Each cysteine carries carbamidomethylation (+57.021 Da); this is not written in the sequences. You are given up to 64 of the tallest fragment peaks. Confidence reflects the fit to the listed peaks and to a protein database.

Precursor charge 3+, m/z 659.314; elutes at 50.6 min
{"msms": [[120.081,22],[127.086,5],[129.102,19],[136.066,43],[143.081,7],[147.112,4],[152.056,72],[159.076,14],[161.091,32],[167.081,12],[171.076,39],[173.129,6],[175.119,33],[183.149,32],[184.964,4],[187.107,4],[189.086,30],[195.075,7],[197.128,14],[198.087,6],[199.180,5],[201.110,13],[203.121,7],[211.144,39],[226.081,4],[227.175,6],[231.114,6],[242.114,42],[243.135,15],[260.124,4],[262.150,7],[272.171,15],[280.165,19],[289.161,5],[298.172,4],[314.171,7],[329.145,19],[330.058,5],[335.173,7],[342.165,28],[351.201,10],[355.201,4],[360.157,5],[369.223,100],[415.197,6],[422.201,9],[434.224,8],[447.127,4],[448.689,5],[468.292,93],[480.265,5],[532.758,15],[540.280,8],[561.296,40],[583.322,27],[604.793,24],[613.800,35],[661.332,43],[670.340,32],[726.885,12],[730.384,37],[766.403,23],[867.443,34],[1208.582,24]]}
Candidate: TSASPLLS[+79.9663]GSQHFDVPPR
How sure: 60%
Alternative assignments: TSASPLLSGS[+79.9663]QHFDVPPR (30%)
The peaks do not settle the modification site.
Organism: Homo sapiens
Observed mass: 1974.920 Da
Labelled peaks (first sequence):
mz,ion
120.081,imm. F
159.076,internal SA
161.091,a2
171.076,b2-H2O
175.119,y1
183.149,internal PL-CO
189.086,b2
197.128,internal VP
199.180,internal LL-CO
211.144,internal PL
227.175,internal LL
242.114,b3-H2O
260.124,b3
272.171,y2
329.145,b4-H2O
369.223,y3
434.224,y7^2
468.292,y4
532.758,y9-H2O^2
583.322,y5
604.793,y11-H3PO4^2
661.332,y12-H3PO4^2
730.384,y6
766.403,y14-H3PO4^2
867.443,y7
1208.582,y11-H3PO4

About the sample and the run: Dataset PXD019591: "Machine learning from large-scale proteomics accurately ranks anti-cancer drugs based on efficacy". The material is from Homo sapiens. Experimental condition: material: cancer cell line. The protease here was trypsin. Acquisition was done on Q Exactive Plus.